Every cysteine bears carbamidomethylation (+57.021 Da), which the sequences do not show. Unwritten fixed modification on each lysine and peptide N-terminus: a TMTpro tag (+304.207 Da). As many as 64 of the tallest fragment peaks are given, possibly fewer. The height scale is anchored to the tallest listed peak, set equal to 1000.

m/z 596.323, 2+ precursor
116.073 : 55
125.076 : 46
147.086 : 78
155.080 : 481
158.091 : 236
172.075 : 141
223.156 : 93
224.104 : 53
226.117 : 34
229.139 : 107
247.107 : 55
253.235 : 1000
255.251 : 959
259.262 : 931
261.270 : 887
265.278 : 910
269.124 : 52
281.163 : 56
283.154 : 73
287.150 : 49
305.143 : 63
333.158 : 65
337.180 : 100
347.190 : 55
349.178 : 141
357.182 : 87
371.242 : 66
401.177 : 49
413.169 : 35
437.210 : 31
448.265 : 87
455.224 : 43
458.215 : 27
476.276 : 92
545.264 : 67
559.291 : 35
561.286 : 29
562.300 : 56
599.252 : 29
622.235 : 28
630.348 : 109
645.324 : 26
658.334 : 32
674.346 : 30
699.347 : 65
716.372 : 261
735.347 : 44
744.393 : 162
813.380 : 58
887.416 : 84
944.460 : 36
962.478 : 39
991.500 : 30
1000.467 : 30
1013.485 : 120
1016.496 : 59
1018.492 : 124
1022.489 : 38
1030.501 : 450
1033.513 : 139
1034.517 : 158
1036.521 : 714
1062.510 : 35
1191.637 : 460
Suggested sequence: GNPGNVSSR, probability 90%
PTMs: only the fixed ones | Calculated monoisotopic mass: 1190.6328 Da | Intensity explained: 16% | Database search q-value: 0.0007 | Measured neutral mass: 1190.631 Da | Order not shown by the fragments: G1-N2, P3-G4, S7-R9
Fragment assignments: 158.091 y1-NH3, 349.178 y3, 476.276 b2, 545.264 y5-NH3, 562.300 y5, 630.348 b4, 699.347 y7-NH3, 716.372 y7, 744.393 b5, 813.380 y8-NH3, 1191.637 parent

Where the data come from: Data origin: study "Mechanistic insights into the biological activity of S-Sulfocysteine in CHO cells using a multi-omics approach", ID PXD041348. The sample is from Cricetulus griseus. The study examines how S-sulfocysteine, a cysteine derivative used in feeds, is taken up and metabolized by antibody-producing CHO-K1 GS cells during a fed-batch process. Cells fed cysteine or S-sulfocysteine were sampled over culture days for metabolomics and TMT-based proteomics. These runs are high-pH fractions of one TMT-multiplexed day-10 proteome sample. Conditions of this sample: run type: fraction series; strain: CHO-K1 GS; material: cells; extract: tryptic peptides, high pH reversed-phase fraction; fraction: fraction 2. Protein digestion was performed with trypsin. The measurements were made on timsTOF Pro.